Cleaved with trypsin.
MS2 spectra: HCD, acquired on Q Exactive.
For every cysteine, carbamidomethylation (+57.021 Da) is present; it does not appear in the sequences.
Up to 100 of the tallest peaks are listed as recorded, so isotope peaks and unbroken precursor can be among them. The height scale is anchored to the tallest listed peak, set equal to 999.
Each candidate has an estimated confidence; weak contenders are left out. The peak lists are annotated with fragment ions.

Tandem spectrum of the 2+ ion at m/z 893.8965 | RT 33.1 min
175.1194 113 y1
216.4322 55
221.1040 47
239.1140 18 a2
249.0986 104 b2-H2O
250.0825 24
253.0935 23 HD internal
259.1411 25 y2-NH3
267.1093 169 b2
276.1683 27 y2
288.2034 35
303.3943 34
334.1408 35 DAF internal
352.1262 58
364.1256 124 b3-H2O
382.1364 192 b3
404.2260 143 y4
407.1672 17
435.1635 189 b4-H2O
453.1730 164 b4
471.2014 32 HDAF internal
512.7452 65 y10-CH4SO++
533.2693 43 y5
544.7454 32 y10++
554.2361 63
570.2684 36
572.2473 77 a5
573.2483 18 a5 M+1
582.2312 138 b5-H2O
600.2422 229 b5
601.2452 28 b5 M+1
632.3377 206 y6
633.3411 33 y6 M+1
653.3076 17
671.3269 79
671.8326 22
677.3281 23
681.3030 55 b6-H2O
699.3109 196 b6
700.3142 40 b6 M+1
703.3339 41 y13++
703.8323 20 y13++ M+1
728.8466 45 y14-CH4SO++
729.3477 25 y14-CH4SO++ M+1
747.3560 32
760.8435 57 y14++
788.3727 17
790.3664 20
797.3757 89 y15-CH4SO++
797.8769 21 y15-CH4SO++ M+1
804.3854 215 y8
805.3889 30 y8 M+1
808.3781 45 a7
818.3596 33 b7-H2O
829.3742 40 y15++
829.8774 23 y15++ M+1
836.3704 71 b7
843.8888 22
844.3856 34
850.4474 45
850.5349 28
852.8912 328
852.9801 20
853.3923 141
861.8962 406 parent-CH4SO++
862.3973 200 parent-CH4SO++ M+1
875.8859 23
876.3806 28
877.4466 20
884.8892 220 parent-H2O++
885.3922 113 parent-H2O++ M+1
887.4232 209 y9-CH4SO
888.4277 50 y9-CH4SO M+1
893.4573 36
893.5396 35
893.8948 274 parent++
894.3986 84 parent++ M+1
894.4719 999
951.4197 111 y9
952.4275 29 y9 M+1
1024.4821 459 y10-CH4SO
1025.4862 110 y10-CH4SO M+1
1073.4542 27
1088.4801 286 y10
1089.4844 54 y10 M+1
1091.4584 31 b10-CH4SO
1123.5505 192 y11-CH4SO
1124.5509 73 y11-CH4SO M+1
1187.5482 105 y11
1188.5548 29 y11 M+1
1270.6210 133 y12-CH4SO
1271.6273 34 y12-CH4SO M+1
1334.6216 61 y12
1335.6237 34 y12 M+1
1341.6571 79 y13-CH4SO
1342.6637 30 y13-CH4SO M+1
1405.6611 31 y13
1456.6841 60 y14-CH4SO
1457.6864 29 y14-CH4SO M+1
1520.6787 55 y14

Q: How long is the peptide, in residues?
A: Residue count: 16.

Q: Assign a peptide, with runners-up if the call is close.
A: EHDAFVHM(+15.99)GDVEGATR
Certainty: secure, 99%

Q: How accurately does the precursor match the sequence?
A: Against the calculated m/z of 893.8943, the error is +2.5 ppm.

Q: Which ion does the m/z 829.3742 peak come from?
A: m/z 829.3742 is due to y15++, that is, the last 15 residues (HDAFVHMGDVEGATR), charge 2+.